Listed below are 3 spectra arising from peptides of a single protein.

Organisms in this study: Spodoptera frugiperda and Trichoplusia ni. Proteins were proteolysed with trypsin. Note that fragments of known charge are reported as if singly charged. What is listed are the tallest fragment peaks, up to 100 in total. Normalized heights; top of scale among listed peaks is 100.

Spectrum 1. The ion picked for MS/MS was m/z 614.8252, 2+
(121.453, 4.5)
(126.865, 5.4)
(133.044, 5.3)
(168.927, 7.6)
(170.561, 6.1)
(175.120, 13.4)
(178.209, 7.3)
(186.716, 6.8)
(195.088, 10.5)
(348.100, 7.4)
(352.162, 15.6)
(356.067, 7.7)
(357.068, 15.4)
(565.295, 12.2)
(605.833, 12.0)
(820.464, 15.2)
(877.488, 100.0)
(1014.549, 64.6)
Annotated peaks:
* 175.120 = y1
* 820.464 = y7
* 877.488 = y8
* 1014.549 = y9
* 565.295 = y10^2
* 352.162 = b3
* 195.088 = int HG
What it could be:
* VDHGTGQVFLR (prob. 0.99)

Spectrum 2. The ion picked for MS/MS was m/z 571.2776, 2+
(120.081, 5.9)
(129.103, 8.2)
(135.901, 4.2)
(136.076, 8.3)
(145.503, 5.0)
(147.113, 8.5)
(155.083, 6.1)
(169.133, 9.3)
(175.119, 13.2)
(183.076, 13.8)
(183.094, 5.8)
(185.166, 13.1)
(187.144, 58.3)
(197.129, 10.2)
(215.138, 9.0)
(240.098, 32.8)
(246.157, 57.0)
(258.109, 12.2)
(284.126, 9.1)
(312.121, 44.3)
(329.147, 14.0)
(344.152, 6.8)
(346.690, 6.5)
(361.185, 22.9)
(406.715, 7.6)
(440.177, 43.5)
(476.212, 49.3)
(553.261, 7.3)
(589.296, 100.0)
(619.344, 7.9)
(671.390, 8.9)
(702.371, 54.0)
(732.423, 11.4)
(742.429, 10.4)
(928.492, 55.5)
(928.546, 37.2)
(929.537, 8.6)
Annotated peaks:
* 175.119 = y1
* 246.157 = y2
* 361.185 = y3
* 476.212 = y4
* 589.296 = y5
* 702.371 = y6
* 183.076 = b2
* 312.121 = b3
* 440.177 = b4
* 553.261 = b5
* 344.152 = y3-17
* 406.715 = y7-18^2
* 155.083 = a2
* 284.126 = a3
* 240.098 = int EQ-18
* 258.109 = int EQ
* 329.147 = int AEQ
What it could be:
* [-17.0265]-QAEQLLDDAR (prob. 0.99)

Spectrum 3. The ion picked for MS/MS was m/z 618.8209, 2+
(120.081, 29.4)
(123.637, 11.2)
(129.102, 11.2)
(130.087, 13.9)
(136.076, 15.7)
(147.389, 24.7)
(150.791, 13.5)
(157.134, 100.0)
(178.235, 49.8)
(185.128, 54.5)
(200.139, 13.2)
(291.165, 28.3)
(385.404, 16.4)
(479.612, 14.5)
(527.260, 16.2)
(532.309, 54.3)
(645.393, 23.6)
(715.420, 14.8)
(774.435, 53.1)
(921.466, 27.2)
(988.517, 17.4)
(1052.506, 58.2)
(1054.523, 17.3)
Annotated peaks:
* 291.165 = y3
* 532.309 = y5
* 645.393 = y6
* 774.435 = y7
* 921.466 = y8
* 1052.506 = y9
* 185.128 = b2
* 129.102 = y1-18
* 130.087 = y1-17
* 988.517 = y9-64
* 157.134 = a2
What it could be:
* AIMM[+15.9949]ELLQSGK (prob. 0.98)

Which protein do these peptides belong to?
Nuclear export mediator factor NEMF (LOC113504953, A0A7E5WRL0, Trichoplusia ni).

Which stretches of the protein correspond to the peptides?
QAEQLLDDAR (234-243), VDHGTGQVFLR (767-777), AIMMELLQSGK (851-861).

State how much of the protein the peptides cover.
Out of 1022 residues, 32; that is 3%.